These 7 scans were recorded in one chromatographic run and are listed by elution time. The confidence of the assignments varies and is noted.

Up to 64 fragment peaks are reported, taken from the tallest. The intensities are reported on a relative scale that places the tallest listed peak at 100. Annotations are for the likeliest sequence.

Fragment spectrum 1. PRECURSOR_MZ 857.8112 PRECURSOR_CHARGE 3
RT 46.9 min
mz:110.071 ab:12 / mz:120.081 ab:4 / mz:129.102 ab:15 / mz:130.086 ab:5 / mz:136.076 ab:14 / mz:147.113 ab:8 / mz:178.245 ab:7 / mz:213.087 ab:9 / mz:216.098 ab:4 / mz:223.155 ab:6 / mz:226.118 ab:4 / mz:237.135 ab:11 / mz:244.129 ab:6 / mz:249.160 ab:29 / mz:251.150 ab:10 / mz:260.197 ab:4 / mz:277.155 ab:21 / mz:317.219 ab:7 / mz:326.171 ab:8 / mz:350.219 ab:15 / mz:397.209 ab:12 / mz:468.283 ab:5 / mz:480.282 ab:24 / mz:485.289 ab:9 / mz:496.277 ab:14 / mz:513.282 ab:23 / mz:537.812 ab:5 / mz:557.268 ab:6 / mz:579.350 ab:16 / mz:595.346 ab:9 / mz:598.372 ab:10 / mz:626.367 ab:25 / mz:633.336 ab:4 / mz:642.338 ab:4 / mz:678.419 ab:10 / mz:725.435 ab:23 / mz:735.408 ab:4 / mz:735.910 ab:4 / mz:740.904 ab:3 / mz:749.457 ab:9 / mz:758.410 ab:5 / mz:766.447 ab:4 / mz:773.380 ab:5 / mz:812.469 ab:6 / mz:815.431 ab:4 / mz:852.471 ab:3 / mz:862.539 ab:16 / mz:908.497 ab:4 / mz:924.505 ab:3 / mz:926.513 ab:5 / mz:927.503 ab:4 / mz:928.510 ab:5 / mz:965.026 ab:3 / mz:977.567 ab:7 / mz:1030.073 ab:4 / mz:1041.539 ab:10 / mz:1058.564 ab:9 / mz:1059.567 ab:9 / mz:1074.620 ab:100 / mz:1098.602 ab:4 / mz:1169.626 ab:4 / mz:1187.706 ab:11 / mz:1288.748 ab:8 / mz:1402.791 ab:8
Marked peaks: 147.11 [y1]; 260.20 [y2]; 317.22 [y3]; 480.28 [y4]; 579.35 [y5]; 678.42 [y6]; 749.46 [y7]; 862.54 [y8]; 977.57 [y9]; 1074.62 [y10]; 537.81 [y10^2]; 1187.71 [y11]; 1288.75 [y12]; 1402.79 [y13]; 1030.07 [y19^2]; 1098.60 [y20^2]; 277.16 [b2]; 513.28 [b4]; 626.37 [b5]; 725.44 [b6]; 812.47 [b7]; 926.51 [b8]; 1041.54 [b9]; 1169.63 [b10]; 642.34 [b11^2]; 129.10 [y1-H2O]; 130.09 [y1-NH3]; 965.03 [y18-NH3^2]; 908.50 [b8-H2O]; 633.34 [b11-H2O^2]; 249.16 [a2]; 485.29 [a4]; 598.37 [a5]; 213.09 [internal-PD]; 216.10 [internal-NT]; 223.16 [internal-HL-CO]; 237.14 [internal-VH]; 244.13 [internal-N(deam)K]; 251.15 [internal-HL]; 326.17 [internal-LPD]; 350.22 [internal-IVH]; 397.21 [internal-PDLA]; 496.28 [internal-PDLAV]; 595.35 [internal-PDLAVV]; 110.07 [imm(H)]; 136.08 [imm(Y)]
Sequences that fit:
#1 YIVHLVSNN(deam)KNTLPDLAVVYGLK	moderate
#2 YIVHLVSN(deam)NKNTLPDLAVVYGLK	very low
Precursor neutral mass: 2570.412 Da

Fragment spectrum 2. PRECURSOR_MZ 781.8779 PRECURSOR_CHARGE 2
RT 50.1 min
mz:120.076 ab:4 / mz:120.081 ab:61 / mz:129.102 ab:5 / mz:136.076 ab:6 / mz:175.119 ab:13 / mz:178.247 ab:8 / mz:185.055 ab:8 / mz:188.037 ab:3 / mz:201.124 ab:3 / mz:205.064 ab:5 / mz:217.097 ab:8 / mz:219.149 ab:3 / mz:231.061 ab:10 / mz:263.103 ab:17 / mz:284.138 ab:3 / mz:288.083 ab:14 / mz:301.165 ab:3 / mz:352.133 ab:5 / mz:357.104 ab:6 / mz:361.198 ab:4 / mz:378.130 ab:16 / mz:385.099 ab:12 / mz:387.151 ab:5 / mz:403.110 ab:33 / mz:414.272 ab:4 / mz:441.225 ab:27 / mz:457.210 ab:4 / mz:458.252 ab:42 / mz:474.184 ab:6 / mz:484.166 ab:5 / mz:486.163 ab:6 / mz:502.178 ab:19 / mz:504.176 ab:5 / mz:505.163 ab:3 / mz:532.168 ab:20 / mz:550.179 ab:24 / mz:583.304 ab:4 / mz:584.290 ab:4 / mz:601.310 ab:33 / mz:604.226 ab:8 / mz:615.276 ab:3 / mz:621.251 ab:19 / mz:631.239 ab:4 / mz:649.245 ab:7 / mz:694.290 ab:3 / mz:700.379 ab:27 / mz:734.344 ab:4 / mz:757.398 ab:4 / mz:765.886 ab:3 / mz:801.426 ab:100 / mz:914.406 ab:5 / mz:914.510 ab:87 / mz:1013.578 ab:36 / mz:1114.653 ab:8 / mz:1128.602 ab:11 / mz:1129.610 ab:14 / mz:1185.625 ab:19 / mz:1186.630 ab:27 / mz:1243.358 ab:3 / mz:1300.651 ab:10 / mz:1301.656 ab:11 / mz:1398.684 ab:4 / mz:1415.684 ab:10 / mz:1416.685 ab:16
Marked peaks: 175.12 [y1]; 801.43 [y8]; 914.51 [y9]; 1013.58 [y10]; 1185.63 [y11]; 378.13 [b3]; 550.18 [b4]; 649.25 [b5]; 301.17 [y3-H2O]; 532.17 [b4-H2O]; 631.24 [b5-H2O]; 621.25 [a5]; 1186.63 [y11 isotope]
Sequences that fit:
#1 TM(ox)ED(cam)VLPSANLGSR	very low
Precursor neutral mass: 1561.741 Da

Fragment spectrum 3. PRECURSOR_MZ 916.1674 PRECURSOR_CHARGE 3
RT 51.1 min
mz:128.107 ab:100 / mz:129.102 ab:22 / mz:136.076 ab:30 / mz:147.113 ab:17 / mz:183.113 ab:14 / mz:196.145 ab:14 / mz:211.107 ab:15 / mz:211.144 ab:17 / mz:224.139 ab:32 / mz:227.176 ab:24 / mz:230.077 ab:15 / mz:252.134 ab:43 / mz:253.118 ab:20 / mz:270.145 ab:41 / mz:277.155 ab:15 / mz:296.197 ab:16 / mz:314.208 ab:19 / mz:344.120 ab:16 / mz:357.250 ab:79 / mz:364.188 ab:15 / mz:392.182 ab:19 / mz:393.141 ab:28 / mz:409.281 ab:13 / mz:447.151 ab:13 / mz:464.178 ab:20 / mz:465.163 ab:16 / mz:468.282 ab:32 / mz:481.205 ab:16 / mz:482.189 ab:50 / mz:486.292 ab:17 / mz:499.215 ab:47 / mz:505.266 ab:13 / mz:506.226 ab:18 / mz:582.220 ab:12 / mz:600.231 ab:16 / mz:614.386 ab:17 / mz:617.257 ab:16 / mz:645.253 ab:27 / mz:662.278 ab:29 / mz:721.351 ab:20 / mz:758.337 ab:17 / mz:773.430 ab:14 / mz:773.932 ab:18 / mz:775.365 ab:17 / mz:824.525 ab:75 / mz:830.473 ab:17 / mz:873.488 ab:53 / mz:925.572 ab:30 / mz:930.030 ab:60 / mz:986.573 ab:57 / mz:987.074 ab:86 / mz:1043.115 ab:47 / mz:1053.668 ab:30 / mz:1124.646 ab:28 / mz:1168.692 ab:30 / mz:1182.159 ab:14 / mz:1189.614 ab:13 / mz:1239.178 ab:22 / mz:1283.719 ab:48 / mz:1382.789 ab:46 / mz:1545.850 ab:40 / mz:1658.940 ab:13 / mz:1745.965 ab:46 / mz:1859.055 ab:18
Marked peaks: none
Sequences that fit: not identified
Precursor neutral mass: 2745.480 Da

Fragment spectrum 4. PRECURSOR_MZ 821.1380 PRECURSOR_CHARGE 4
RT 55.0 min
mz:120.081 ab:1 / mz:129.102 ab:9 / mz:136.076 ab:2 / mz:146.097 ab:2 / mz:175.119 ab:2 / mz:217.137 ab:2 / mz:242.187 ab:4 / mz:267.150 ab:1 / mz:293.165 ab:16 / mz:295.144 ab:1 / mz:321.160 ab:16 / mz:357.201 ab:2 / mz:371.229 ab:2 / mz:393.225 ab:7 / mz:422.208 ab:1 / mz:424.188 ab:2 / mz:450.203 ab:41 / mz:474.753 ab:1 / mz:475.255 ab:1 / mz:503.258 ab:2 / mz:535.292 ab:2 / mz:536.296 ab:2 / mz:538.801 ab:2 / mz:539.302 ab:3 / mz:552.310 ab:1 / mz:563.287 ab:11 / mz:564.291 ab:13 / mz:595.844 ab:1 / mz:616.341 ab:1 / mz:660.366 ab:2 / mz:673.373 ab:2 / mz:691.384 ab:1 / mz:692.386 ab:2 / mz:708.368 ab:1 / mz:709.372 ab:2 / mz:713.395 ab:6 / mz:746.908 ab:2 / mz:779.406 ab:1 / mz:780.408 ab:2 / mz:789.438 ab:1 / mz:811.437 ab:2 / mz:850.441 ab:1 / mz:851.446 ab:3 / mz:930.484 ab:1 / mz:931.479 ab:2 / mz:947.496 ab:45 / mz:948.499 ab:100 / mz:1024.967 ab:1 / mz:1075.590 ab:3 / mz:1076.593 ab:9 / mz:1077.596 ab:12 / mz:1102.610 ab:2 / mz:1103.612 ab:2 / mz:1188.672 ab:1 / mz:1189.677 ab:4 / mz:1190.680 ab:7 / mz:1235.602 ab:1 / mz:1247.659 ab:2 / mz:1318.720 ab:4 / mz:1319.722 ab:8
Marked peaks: 175.12 [y1]; 503.26 [y5]; 616.34 [y6]; 713.40 [y7]; 357.20 [y7^2]; 1235.60 [y11]; 217.14 [a2]; 120.08 [imm(F)]; 136.08 [imm(Y)]
Sequences that fit:
#1 MIN(deam)GIGLFC(cam)HEFSHTMGLPDFYPIADAAR	very low
#2 MINGIGLFC(cam)HEFSHTMGLPDFYPIADAAR selected as M+1	very low
Precursor neutral mass: 3280.523 Da

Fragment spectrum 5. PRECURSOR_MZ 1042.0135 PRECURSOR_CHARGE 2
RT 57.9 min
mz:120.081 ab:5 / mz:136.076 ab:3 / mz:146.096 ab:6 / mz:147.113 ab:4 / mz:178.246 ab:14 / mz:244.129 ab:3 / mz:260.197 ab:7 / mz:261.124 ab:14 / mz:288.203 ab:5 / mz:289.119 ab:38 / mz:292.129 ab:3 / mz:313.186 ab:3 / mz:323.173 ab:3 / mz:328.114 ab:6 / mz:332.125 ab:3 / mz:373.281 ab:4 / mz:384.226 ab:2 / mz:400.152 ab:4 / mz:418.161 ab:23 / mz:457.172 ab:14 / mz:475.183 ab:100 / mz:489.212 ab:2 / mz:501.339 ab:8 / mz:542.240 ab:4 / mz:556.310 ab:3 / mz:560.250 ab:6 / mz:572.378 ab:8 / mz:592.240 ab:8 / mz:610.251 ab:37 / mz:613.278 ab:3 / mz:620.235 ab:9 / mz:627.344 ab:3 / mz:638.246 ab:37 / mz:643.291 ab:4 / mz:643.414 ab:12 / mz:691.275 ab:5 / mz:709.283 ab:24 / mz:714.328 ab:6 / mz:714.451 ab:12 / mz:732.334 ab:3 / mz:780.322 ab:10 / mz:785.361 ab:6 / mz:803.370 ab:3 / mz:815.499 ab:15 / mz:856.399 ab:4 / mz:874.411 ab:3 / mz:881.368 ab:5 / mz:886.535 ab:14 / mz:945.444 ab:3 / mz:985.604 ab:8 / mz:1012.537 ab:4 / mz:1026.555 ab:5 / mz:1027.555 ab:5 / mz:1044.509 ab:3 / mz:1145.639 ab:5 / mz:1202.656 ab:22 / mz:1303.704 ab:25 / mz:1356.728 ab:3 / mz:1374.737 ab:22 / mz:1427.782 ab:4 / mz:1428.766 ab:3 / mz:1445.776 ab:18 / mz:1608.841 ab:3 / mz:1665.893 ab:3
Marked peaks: 147.11 [y1]; 260.20 [y2]; 373.28 [y3]; 501.34 [y4]; 572.38 [y5]; 643.41 [y6]; 714.45 [y7]; 815.50 [y8]; 886.54 [y9]; 985.60 [y10]; 1145.64 [y11]; 1202.66 [y12]; 1303.70 [y13]; 1374.74 [y14]; 1445.78 [y15]; 1608.84 [y16]; 289.12 [b2]; 418.16 [b3]; 475.18 [b4]; 638.25 [b5]; 709.28 [b6]; 780.32 [b7]; 881.37 [b8]; 1356.73 [y14-H2O]; 400.15 [b3-H2O]; 457.17 [b4-H2O]; 620.24 [b5-H2O]; 691.28 [b6-H2O]; 146.10 [a1]; 261.12 [a2]; 610.25 [a5]; 244.13 [internal-AAT]; 292.13 [internal-GYA]; 313.19 [internal-AQI]; 384.23 [internal-AAQI]; 120.08 [imm(F)]; 136.08 [imm(Y)]
Sequences that fit:
#1 (+26)-FDEGYAATGC(cam)VATAAAQILK	high
PTMs: an acetaldehyde adduct on the N-terminus and carbamidomethylation on C10
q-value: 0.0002
Precursor neutral mass: 2082.012 Da

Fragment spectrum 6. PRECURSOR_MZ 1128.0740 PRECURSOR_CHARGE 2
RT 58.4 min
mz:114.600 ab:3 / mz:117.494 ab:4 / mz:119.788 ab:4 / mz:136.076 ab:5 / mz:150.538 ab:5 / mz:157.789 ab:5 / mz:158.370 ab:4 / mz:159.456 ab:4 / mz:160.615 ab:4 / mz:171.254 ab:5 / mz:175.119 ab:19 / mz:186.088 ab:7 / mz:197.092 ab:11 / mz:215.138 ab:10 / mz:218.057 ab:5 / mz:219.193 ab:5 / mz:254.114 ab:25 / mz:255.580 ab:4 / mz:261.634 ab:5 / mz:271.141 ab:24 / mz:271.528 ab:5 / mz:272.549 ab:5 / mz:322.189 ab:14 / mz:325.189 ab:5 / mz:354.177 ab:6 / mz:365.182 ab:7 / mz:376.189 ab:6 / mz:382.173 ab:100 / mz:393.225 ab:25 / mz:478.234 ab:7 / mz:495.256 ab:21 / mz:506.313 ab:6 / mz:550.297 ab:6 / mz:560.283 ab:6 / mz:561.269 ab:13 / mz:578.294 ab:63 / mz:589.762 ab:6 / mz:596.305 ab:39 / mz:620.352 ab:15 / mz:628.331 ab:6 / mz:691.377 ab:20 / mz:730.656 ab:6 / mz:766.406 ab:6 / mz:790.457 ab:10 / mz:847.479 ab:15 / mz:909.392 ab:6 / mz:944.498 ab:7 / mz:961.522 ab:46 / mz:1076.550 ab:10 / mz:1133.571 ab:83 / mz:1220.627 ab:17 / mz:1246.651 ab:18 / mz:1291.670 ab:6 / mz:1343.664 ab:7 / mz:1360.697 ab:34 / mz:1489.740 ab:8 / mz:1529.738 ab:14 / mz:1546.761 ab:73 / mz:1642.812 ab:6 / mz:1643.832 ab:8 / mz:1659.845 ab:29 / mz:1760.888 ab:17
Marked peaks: 175.12 [y1]; 322.19 [y2]; 393.23 [y3]; 506.31 [y4]; 620.35 [y5]; 790.46 [y7]; 847.48 [y8]; 961.52 [y9]; 1076.55 [y10]; 1133.57 [y11]; 1246.65 [y12]; 1360.70 [y13]; 1489.74 [y14]; 1546.76 [y15]; 1659.85 [y16]; 1760.89 [y17]; 197.09 [b2]; 254.11 [b3]; 382.17 [b4]; 495.26 [b5]; 596.31 [b6]; 766.41 [b8]; 944.50 [y9-NH3]; 1343.66 [y13-NH3]; 1529.74 [y15-NH3]; 1642.81 [y16-NH3]; 478.23 [b5-NH3]; 578.29 [b6-H2O]; 691.38 [b7-H2O]; 354.18 [a4]; 186.09 [internal-GQ]; 215.14 [internal-LT]
Sequences that fit:
#1 VN(-nh3)GQLTLGENIGDNGGLNIAFR	moderate
#2 VNGQ(-nh3)LTLGENIGDNGGLNIAFR	very low
Precursor neutral mass: 2254.133 Da

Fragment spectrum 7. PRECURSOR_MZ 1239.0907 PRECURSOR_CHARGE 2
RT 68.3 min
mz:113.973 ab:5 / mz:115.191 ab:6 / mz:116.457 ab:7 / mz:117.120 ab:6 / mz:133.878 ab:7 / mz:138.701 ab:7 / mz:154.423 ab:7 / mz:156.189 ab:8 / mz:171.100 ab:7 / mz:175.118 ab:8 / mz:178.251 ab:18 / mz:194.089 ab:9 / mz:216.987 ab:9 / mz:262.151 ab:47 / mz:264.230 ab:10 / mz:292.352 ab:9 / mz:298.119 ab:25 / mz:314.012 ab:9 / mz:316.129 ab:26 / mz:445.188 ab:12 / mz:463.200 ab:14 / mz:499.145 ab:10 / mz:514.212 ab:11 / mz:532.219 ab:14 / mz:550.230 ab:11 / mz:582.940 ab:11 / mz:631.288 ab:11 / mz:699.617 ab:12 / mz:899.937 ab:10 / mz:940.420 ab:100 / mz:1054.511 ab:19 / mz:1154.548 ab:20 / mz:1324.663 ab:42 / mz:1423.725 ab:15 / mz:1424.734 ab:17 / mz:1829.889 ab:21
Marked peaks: 175.12 [y1]; 262.15 [y2]; 940.42 [y8]; 1154.55 [y10]; 1324.66 [y12]; 1423.73 [y13]; 316.13 [b2]; 463.20 [b3]; 550.23 [b4]; 298.12 [b2-H2O]; 445.19 [b3-H2O]; 532.22 [b4-H2O]; 631.29 [b5-H2O]; 1424.73 [y13 isotope]
Sequences that fit:
#1 (ac)-SWFSVGNSFVGLTIPYMTADSR	low
Precursor neutral mass: 2476.167 Da

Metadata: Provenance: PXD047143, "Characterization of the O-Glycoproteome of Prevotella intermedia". Sampled organism(s): Prevotella intermedia ATCC 25611 = DSM 20706. Conditions of this sample: strain: ATCC 25611. The sample was digested using trypsin. Instrument | Orbitrap Fusion Lumos.